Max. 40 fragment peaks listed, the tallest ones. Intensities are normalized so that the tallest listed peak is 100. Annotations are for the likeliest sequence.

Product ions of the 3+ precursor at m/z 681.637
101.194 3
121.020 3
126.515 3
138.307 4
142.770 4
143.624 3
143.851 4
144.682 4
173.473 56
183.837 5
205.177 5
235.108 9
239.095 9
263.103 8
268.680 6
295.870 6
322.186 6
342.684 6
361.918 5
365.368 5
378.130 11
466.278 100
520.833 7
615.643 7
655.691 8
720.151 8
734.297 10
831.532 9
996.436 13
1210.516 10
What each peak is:
- 466.278: y4
- 996.436: y9
- 263.103: b2
- 378.130: b3
- 734.297: b7
- 235.108: a2
Sequences that fit:
1. DFDLGDAVVDGENDDPRPP (good)
Calculated mass: 2041.8865 Da; Intensity explained: 45%; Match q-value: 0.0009; Source protein: CD99 antigen (CD99, P14209); Protein's organism: Homo sapiens; Residues the ladder does not order: D1-F2, L4-A7, V8-D10, G11-D15, P16-P19

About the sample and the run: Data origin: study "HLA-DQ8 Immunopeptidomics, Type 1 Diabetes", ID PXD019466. The sample was taken from Homo sapiens. Peptides presented by HLA-DQ8 were immunopurified from one EBV-transformed B lymphoblastoid cell line to identify linear, spliced and modified peptides. The design is a single sample split into HPLC fractions, with no comparison between conditions. Sample details: material: B lymphoblastoid cells (EBV-transformed), HLA-DQ8 immunopurified peptides; extract: anti-HLA-DQ immunoaffinity, acid elution. The experiment did not involve protease digestion of the sample. Instrument = Orbitrap Fusion.